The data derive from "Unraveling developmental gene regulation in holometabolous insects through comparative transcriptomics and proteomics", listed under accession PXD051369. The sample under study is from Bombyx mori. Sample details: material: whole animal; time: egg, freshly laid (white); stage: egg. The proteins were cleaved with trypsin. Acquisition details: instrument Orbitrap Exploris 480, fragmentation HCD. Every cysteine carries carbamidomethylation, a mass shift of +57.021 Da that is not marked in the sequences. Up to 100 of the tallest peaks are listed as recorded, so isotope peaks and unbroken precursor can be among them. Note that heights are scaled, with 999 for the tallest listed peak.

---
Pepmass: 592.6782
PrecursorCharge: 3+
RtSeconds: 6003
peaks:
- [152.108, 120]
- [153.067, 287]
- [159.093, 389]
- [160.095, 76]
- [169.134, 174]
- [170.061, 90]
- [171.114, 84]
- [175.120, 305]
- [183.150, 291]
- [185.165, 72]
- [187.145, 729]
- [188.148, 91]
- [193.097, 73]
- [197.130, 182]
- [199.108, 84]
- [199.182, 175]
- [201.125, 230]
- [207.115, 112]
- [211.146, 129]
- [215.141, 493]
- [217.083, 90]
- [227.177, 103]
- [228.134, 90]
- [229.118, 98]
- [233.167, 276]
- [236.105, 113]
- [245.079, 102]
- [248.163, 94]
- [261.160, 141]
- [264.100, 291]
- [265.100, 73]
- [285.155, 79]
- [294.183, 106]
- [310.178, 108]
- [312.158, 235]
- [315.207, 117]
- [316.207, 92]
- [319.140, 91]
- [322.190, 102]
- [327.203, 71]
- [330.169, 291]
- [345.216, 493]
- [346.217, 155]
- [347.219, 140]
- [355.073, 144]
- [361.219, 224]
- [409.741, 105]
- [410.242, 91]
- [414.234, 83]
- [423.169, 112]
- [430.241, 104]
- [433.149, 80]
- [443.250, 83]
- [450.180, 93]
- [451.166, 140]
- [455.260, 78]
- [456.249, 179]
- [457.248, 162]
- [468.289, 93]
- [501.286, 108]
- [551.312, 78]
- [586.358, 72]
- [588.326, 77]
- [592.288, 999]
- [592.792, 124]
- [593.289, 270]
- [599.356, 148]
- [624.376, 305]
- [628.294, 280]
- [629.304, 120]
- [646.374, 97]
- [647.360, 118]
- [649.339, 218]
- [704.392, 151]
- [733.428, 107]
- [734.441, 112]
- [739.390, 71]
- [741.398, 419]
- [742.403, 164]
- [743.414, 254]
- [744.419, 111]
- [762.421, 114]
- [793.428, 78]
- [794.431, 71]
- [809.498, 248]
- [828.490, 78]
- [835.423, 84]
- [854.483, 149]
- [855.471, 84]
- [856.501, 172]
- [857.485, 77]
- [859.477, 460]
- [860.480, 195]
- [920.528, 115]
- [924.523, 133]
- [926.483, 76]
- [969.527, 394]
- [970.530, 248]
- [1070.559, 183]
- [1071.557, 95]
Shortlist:
1) GVKEPLPPVPLSGMLNK	firm
Modified residues: none | Chemical formula: C81H138N20O22S | Precursor mass error: +6.3 ppm | Explained intensity: 14%
Peaks accounted for: 199.108 is b4-17(2+), 261.160 is y2, 361.219 is b7(2+), 409.741 is b8(2+), 410.242 is b8(2+) M+1, 414.234 is b4, 430.241 is y8(2+), 599.356 is b12-17(2+), 624.376 is b6, 649.339 is y6, 704.392 is b7-17, 762.421 is y7, 859.477 is y8, 860.480 is y8 M+1
Likely co-fragmented peptide: LTDILGNFYK (2+, m/z 592.32): 215.141 is b2, 310.178 is y2, 330.169 is b3, 443.250 is b4, 457.248 is y3, 741.398 is y6, 854.483 is y7, 1070.559 is y9